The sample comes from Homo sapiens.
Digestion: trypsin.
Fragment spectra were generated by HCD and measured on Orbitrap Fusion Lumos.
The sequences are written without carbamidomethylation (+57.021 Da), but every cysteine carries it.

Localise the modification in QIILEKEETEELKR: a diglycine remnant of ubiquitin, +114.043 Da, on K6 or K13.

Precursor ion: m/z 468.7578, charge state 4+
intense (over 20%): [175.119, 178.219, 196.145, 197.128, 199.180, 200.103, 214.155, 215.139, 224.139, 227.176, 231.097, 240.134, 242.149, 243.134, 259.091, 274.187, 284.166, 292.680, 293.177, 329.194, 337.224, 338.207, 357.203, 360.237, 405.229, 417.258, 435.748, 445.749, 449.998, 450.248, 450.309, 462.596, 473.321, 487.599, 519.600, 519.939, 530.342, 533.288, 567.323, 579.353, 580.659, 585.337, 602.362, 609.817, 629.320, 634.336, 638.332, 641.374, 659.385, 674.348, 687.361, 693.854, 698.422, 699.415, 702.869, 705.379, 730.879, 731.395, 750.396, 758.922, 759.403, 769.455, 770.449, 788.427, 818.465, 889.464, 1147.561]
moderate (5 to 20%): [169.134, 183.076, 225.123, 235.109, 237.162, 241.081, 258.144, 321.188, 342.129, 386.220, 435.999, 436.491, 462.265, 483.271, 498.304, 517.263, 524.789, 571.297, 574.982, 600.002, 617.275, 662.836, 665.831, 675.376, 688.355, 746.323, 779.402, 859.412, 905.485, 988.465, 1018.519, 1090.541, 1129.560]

QIILEKEETEELK[+114.0429]R, with K13 as the site. y2+ at 417.258, y3+ at 530.342 and y4+ at 659.385 can be explained by K13 but not by K6.

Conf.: 99%
Peak labels:
  659.39 y4+
  530.34 y3+
  417.26 y2+
  175.12 y1+
  214.16 a2+
  788.43 y5+
  224.14 b2-H2O+
  579.35 b5-H2O+
  337.22 b3-H2O+
  638.33 y9++
  693.85 y10-H2O++
  450.31 b4-H2O+
  1147.56 y8+
  641.37 y4-H2O+
  242.15 b2+
  750.40 y11-H2O++
  629.32 y9-H2O++
  338.21 b3-NH3+
  483.27 b8-H2O++
  1018.52 y7+
  1129.56 y8-H2O+
  225.12 b2-NH3+
  321.19 y4-H2O++
  662.84 b11-H2O++